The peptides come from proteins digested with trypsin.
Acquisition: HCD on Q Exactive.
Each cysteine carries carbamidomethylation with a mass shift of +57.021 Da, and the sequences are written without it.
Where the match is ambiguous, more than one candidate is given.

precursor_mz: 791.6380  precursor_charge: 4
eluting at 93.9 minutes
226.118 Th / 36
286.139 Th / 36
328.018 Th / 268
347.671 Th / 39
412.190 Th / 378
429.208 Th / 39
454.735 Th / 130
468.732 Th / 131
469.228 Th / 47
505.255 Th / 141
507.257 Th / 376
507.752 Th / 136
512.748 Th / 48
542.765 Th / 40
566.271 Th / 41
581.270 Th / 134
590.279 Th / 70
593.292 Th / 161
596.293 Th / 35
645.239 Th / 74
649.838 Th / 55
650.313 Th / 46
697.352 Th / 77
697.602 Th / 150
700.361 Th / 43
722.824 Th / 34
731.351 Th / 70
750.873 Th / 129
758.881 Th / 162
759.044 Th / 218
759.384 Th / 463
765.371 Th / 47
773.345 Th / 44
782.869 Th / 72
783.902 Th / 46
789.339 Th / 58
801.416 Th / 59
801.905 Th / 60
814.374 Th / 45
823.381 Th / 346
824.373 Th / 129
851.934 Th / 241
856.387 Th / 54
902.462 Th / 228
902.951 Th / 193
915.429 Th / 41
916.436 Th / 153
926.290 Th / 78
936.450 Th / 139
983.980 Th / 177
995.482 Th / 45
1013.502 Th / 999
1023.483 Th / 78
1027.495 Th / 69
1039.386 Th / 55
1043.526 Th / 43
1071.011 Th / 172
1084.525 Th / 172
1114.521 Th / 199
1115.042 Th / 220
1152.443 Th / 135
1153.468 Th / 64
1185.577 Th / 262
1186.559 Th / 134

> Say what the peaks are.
{"y9": 1013.502, "b7++": 412.190, "y9++": 507.257, "b7": 823.381, "y11": 1185.577, "y16++": 851.934, "y17++": 902.462, "y21++": 1114.521, "y18++": 983.980, "y20++": 1071.011, "y10": 1084.525, "y11++": 593.292, "y8": 916.436, "b8": 936.450, "b8++": 468.732, "y14++": 750.873, "b9": 1023.483, "b13++": 731.351, "b11-H2O++": 590.279, "y19++": 1027.495, "y15++": 801.416, "y12++": 649.838, "y9-H2O": 995.482, "b14-NH3++": 773.345, "y13++": 700.361, "b5": 566.271, "y10++": 542.765, "b6++": 347.671, "b13-NH3++": 722.824}

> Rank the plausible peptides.
PAHM[+15.9949]LQEISSSYTTTTTITAPPSGNEREK 0.99

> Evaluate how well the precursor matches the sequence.
The error is +2.8 ppm relative to the theoretical m/z of 791.6358.